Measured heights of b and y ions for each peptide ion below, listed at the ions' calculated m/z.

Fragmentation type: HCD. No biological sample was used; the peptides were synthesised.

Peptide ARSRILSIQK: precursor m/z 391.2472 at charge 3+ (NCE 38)
<pre>
138.089:7 (y2^2+)
147.113:174 (y1)
228.146:50 (b2)
236.143:320 (b4^2+)
275.171:28 (y2)
292.685:93 (b5^2+)
315.178:18 (b3)
349.227:179 (b6^2+)
388.255:8 (y3)
392.743:999 (b7^2+)
449.285:119 (b8^2+)
471.279:22 (b4)
475.287:21 (y4)
513.314:73 (b9^2+)
584.363:12 (b5)
588.372:5 (y5)
697.447:31 (b6)
784.479:61 (b7)
897.563:15 (b8)
</pre>

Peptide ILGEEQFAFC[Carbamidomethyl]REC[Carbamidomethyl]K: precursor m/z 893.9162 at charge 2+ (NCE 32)
<pre>
147.113:137 (y1)
227.175:294 (b2)
284.197:116 (b3)
307.143:161 (y2)
592.287:113 (y4)
623.279:105 (y9^2+)
687.800:165 (y10^2+)
752.318:508 (y5)
752.321:508 (y11^2+)
780.832:728 (y12^2+)
837.374:505 (y13^2+)
899.386:646 (y6)
970.423:999 (y7)
1117.492:902 (y8)
1245.550:508 (y9)
1374.593:297 (y10)
1560.657:705 (y12)
</pre>

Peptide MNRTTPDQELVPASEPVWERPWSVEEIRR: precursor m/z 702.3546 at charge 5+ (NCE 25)
<pre>
175.119:9 (y1)
222.656:4 (y3^2+)
287.177:3 (y4^2+)
402.192:3 (b3)
408.687:2 (b7^2+)
472.716:19 (b8^2+)
503.239:3 (b4)
537.238:128 (b9^2+)
581.309:23 (y13^3+)
593.780:134 (b10^2+)
604.287:30 (b5)
613.660:13 (y14^3+)
643.314:67 (b11^2+)
656.674:5 (y15^3+)
664.365:6 (y10^2+)
685.685:23 (y16^3+)
709.364:29 (y17^3+)
727.359:8 (b13^2+)
741.715:999 (y18^3+)
774.738:75 (y19^3+)
812.432:22 (y20^3+)
816.367:14 (b7)
855.447:10 (y21^3+)
919.987:24 (y14^2+)
944.425:6 (b8)
984.508:3 (y15^2+)
1028.024:8 (y16^2+)
1063.542:6 (y17^2+)
1073.468:40 (b9)
1112.069:6 (y18^2+)
1186.552:33 (b10)
1285.620:30 (b11)
</pre>

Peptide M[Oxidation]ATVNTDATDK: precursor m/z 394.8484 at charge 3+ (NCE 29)
<pre>
147.113:579 (y1)
182.097:66 (y3^2+)
219.080:353 (b2)
262.140:816 (y2)
320.127:78 (b3)
363.187:999 (y3)
419.196:41 (b4)
434.225:787 (y4)
533.239:65 (b5)
549.251:413 (y5)
</pre>

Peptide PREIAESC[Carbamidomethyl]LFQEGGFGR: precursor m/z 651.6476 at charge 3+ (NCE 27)
<pre>
175.119:40 (y1)
232.140:121 (y2)
348.687:77 (b6^2+)
375.680:87 (y7^2+)
379.209:61 (y3)
383.204:64 (b3)
392.203:83 (b7^2+)
436.230:170 (y4)
449.214:282 (y8^2+)
472.219:391 (b8^2+)
493.252:958 (y5)
496.288:70 (b4)
505.756:37 (y9^2+)
528.761:277 (b9^2+)
567.325:130 (b5)
602.295:123 (b10^2+)
622.294:999 (y6)
666.324:145 (b11^2+)
696.367:265 (b6)
730.846:182 (b12^2+)
750.353:914 (y7)
783.400:182 (b7)
897.421:833 (y8)
943.430:432 (b8)
1010.505:187 (y9)
1056.514:580 (b9)
1203.583:217 (b10)
</pre>

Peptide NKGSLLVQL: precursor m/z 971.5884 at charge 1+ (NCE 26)
<pre>
260.160:55 (y2)
359.229:38 (y3)
500.283:159 (b5)
613.367:450 (b6)
712.435:999 (b7)
729.451:111 (y7)
840.494:542 (b8)
857.545:48 (y8)
</pre>

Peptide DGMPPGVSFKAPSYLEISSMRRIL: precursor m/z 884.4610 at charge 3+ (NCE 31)
<pre>
132.102:87 (y1)
304.096:183 (b3)
401.149:76 (b4)
488.292:105 (y8^2+)
654.292:65 (b7)
782.929:141 (y13^2+)
818.448:369 (y14^2+)
882.495:112 (y15^2+)
956.030:188 (y16^2+)
975.577:124 (y8)
999.546:703 (y17^2+)
1077.591:217 (y19^2+)
1126.117:999 (y20^2+)
1174.643:497 (y21^2+)
</pre>

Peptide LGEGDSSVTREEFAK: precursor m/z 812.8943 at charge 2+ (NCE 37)
<pre>
147.113:999 (y1)
171.113:738 (b2)
218.150:818 (y2)
300.155:168 (b3)
357.177:87 (b4)
365.218:436 (y3)
472.204:166 (b5)
494.261:116 (y4)
501.746:35 (b10^2+)
533.780:47 (y9^2+)
566.267:40 (b11^2+)
577.296:395 (y10^2+)
623.304:87 (y5)
630.789:76 (b12^2+)
634.810:52 (y11^2+)
663.320:295 (y12^2+)
704.323:37 (b13^2+)
727.842:201 (y13^2+)
756.352:442 (y14^2+)
779.405:195 (y6)
880.452:541 (y7)
979.521:457 (y8)
1002.485:115 (b10)
1066.553:523 (y9)
1131.528:94 (b11)
1153.585:915 (y10)
1260.570:500 (b12)
1268.612:270 (y11)
1325.633:668 (y12)
1407.639:160 (b13)
1454.676:137 (y13)
1478.676:153 (b14)
1511.697:295 (y14)
</pre>

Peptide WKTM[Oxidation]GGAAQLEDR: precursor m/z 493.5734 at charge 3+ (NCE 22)
<pre>
175.119:65 (y1)
266.640:114 (y4^2+)
290.146:114 (y2)
330.669:151 (y5^2+)
339.157:25 (b6^2+)
366.188:141 (y6^2+)
374.676:171 (b7^2+)
410.195:237 (b8^2+)
419.188:566 (y3)
474.224:296 (b9^2+)
530.766:78 (b10^2+)
532.273:999 (y4)
563.265:27 (b4)
582.769:65 (y11^2+)
646.817:95 (y12^2+)
660.331:498 (y5)
677.308:67 (b6)
731.368:215 (y6)
748.345:301 (b7)
802.405:59 (y7)
819.382:279 (b8)
916.448:24 (y9)
947.440:150 (b9)
</pre>

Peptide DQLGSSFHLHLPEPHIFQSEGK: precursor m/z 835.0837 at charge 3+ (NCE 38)
<pre>
147.113:181 (y1)
204.134:240 (y2)
244.093:999 (b2)
333.177:52 (y3)
357.177:96 (b3)
420.209:213 (y4)
473.243:82 (y8^2+)
521.769:109 (y9^2+)
548.267:85 (y5)
695.336:348 (y6)
808.420:141 (y7)
945.479:53 (y8)
985.474:59 (b9)
1042.521:254 (b18^2+)
1042.532:254 (y9)
1122.533:90 (b10)
1235.617:51 (b11)
1268.627:226 (y11)
1461.712:44 (b13)
1518.770:78 (y13)
</pre>